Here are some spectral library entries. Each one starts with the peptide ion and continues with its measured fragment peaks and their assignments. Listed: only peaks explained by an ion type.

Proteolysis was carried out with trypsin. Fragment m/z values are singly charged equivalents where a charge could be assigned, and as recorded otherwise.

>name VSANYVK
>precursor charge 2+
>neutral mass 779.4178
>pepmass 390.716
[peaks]
129.1027[43] y1-H2O; 130.0868[28] y1-NH3; 136.0762[30] imm Y; 147.1132[41] y1; 159.1134[23] a2; 169.0982[7] b2-H2O; 187.1083[12] b2; 246.1818[19] y2;
273.1206[23] int. SAN; 349.1517[16] int. ANY; 372.1866[14] b4; 409.2475[11] y3; 436.1848[23] int. SANY; 523.2903[12] y4; 535.2573[6] b5; 681.3584[100] y6
Posterior probability: 0.99

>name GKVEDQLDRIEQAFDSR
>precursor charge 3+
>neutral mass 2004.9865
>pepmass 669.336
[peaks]
101.0713[12] imm Q; 120.0810[18] imm F; 169.0975[7] b2-NH3; 175.1194[7] y1; 186.1238[32] b2; 242.1496[6] int. QL; 262.1512[56] y2; 267.1817[8] b3-H2O;
285.1928[11] b3; 723.3469[6] y6; 1121.5743[11] y9; 1349.6779[6] y11; 1460.7084[6] y12-NH3; 1477.7432[31] y12; 1592.7688[34] y13; 1721.8099[80] y14;
1744.8533[8] b15; 1820.8788[100] y15
Posterior probability: 0.99

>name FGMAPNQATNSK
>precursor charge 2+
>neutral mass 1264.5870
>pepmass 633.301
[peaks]
101.0713[6] imm Q; 104.0531[33] imm M; 120.0809[19] imm F; 129.1022[30] y1-H2O; 147.1131[11] y1; 205.0968[10] b2; 336.1368[23] b3; 407.1729[5] b4;
449.2403[6] y4; 762.3805[6] y7; 842.4042[6] y8-NH3; 859.4261[100] y8; 930.4655[19] y9
Posterior probability: 0.99

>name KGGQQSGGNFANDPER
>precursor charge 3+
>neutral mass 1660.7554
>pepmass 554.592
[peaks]
101.0716[9] imm Q; 115.0508[6] int. GG; 120.0813[73] imm F; 172.0726[4] int. GN; 175.1197[20] y1; 186.0880[4] int. GQ; 191.1187[3] int. FA-CO; 202.0828[5] int. SGG;
219.1135[3] int. FA; 229.0944[4] int. GGN; 243.1084[3] int. GGQ; 304.1643[3] y2; 316.1265[3] int. SGGN; 383.2081[3] y3-H2O; 384.1877[8] y3-NH3; 401.2159[100] y3;
516.2438[14] y4; 568.2825[4] b6-H2O; 586.2961[6] b6; 613.2576[10] y5-NH3; 625.3036[4] b7-H2O; 630.2866[64] y5; 643.3196[5] b7; 684.2955[8] y6-NH3;
700.3410[10] b8; 701.3251[55] y6; 797.3563[10] b9-NH3; 814.3821[65] b9; 831.3924[3] precursor++; 848.3921[10] y7; 944.4341[7] b10-NH3; 961.4531[35] b10
Posterior probability: 0.99

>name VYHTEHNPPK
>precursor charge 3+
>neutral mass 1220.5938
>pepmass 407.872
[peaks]
110.0714[44] imm H; 129.1022[78] y1-H2O; 130.0862[56] y1-NH3; 136.0756[35] imm Y; 147.1127[100] y1; 235.1441[15] a2; 244.1653[17] y2; 341.2177[38] y3;
822.4130[12] y7; 881.3856[13] b7; 941.4545[13] y8-H2O; 959.4708[15] y8; 1122.5319[5] y9
Posterior probability: 0.99